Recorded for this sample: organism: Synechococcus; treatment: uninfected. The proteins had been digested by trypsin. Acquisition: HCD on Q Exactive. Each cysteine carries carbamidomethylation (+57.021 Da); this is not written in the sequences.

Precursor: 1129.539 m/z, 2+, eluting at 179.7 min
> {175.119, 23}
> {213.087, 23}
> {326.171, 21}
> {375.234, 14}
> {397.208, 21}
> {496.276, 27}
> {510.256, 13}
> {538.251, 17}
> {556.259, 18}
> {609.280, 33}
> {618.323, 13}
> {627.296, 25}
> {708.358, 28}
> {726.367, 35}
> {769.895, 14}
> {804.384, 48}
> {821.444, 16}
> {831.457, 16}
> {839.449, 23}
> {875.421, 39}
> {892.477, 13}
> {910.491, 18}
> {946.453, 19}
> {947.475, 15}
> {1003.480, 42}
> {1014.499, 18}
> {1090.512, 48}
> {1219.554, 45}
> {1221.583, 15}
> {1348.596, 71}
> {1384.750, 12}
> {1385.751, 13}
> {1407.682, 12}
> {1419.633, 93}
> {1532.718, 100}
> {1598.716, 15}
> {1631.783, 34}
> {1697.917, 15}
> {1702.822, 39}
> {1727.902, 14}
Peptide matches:
- ETPDIAVLAEESGAAGEQDSLR (99%)
PTMs: none | Calculated monoisotopic mass: 2257.0710 Da | Matched intensity: 83% | Bond coverage: 15 of 21 | Precursor neutral mass: 2257.063 Da
Peak labels:
1532.72: y15+
1419.63: y14+
1348.60: y13+
1090.51: y11+
804.38: y7+
1219.55: y12+
1003.48: y10+
875.42: y8+
1702.82: y17+
726.37: b7+
1631.78: y16+
708.36: b7-H2O+
496.28: int. PDIAV
627.30: b6+
175.12: y1+
213.09: b2-H2O+
839.45: b8+
397.21: int. PDIA
326.17: int. PDI
946.45: y9+
910.49: b9+
1014.50: y20++
556.26: b5+
538.25: b5-H2O+
821.44: b8-H2O+
375.23: y3+
892.48: b9-H2O+
618.32: y5+